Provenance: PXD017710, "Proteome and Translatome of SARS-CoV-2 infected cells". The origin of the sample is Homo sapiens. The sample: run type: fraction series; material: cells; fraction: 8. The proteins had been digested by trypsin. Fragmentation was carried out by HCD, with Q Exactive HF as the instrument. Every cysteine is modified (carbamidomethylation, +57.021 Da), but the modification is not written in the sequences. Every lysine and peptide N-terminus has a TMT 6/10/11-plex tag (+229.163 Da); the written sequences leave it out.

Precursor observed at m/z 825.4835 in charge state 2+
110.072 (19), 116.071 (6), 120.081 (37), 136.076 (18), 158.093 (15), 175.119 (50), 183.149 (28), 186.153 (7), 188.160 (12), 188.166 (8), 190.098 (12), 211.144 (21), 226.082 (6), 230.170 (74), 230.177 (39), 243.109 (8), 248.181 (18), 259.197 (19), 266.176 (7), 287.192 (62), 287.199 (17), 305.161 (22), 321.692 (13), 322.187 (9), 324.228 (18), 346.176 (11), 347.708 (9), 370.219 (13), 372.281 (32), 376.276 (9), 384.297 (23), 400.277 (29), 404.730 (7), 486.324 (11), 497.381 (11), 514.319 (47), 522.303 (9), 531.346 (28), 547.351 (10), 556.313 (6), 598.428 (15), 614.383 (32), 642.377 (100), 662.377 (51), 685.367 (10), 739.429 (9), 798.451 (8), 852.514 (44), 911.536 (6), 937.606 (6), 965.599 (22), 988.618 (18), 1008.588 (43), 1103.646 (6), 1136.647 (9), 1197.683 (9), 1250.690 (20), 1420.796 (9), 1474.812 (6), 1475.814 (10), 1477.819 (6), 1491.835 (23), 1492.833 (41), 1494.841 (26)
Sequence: GINQPIIYSIFR (0.99)
PTMs: only the fixed ones
Formula: C75[13C]4H125N18[15N]O19
Theoretical neutral mass: 1648.9504 Da
Intensity explained: 62%
Backbone bonds with an ion: 10 of 11
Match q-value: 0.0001
Organism: Homo sapiens
Precursor neutral mass: 1648.952 Da
Interpreted peaks:
120.081	imm(F)
136.076	imm(Y)
158.093	y1-17
175.119	y1
183.149	int(PI-28)
211.144	int(PI)
230.170	intact tag
243.109	int(NQ)
259.197	a1
287.192	b1
305.161	y2-17
322.187	y2
324.228	int(PII)
372.281	a2
400.277	b2
486.324	a3
514.319	b3
522.303	y4
614.383	a4
642.377	b4
685.367	y5
739.429	b5
798.451	y6
852.514	b6
911.536	y7
937.606	a7
965.599	b7
1008.588	y8
1136.647	y9
1197.683	b9-18
1250.690	y10